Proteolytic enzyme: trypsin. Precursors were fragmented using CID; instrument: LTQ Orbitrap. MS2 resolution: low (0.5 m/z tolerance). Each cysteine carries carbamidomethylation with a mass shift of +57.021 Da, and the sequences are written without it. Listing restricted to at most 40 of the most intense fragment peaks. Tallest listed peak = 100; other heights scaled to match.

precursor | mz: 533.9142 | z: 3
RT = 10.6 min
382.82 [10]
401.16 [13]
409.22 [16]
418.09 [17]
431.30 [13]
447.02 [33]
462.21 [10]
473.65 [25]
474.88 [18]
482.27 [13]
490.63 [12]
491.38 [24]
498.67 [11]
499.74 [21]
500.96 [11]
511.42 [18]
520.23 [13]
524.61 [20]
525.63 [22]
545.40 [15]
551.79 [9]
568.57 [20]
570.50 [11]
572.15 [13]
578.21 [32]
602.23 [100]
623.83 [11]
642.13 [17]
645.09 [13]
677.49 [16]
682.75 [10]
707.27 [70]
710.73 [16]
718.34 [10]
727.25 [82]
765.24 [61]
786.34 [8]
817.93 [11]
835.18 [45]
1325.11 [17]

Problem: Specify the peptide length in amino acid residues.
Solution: Its length is 14 residues.

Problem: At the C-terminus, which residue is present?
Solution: K, that is, lysine.

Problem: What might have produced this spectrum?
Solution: KSEDAAYQENM[Oxidation]VAK (prob. 99%)

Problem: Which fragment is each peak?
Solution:
| m/z | ion |
|---|---|
| 409.22 | y7-H2O++ |
| 418.09 | y7++ |
| 447.02 | b8++ |
| 490.63 | y8-H2O++ |
| 499.74 | y8++ |
| 568.57 | b10++ |
| 578.21 | y5 |
| 602.23 | b6 |
| 642.13 | b11++ |
| 682.75 | b12-H2O++ |
| 707.27 | y6 |
| 718.34 | b13-H2O++ |
| 727.25 | b13++ |
| 765.24 | b7 |
| 835.18 | y7 |

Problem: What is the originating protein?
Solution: Major membrane immunogen (Membrane-anchored lipoprotein) (C8U37_11116, A0A2T5IJG5), residues 103 to 116.

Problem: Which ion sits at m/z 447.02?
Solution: The identity of the m/z 447.02 peak is b8++: the first 8 residues (KSEDAAYQ), charge 2+.

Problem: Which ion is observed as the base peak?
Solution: The ion b6 gives the peak at m/z 602.23; it corresponds to the first 6 residues (KSEDAA), charge 1+.

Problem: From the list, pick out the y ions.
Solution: y5, y6, y7 and y8.